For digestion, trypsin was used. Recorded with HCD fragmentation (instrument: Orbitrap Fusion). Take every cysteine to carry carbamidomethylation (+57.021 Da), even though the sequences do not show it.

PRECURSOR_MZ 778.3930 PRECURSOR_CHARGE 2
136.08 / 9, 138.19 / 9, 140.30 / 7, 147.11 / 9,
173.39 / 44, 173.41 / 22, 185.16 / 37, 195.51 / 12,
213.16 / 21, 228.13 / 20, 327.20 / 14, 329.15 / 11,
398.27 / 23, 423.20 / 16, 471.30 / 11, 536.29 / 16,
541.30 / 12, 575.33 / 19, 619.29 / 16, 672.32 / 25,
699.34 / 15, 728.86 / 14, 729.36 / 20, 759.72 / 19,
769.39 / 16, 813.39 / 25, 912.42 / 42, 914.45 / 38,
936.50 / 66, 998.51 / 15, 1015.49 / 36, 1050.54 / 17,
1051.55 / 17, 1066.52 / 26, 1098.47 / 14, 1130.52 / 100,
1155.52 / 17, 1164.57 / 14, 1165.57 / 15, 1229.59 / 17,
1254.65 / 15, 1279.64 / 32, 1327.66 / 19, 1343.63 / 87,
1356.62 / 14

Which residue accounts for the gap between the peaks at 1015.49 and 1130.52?
They sit 115.03 apart, and that matches aspartate (D) (residue mass 115.03).

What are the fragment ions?
423.20 [y3 +TM[Oxidation]R] | 536.29 [y4 +L] | 699.34 [y5 +Y] | 813.39 [y6 +N] | 914.45 [y7 +T] | 1015.49 [y8 +T] | 1130.52 [y9 +D] | 1229.59 [y10 +V] | 1343.63 [y12 +GG] | 672.32 [y12(2+)] | 728.86 [y13(2+) +L] | 213.16 [b2 +VL] | 327.20 [b4 +GG] | 541.30 [b6 +VD] | 1066.52 [y9-CH4SO] | 1279.64 [y12-CH4SO] | 185.16 [a2] | 769.39 [prec-H2O(2+)] | 228.13 [internal-LGG] | 329.15 [internal-GGVD] | 136.08 [imm. Y] | 729.36 [y13(2+) isotope]

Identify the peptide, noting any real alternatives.
VLGGVDTTNYLTM[Oxidation]R
Estimated confidence: 99%

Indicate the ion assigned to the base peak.
m/z 1130.52 is y9: the last 9 residues (DTTNYLTMR), charge 1+.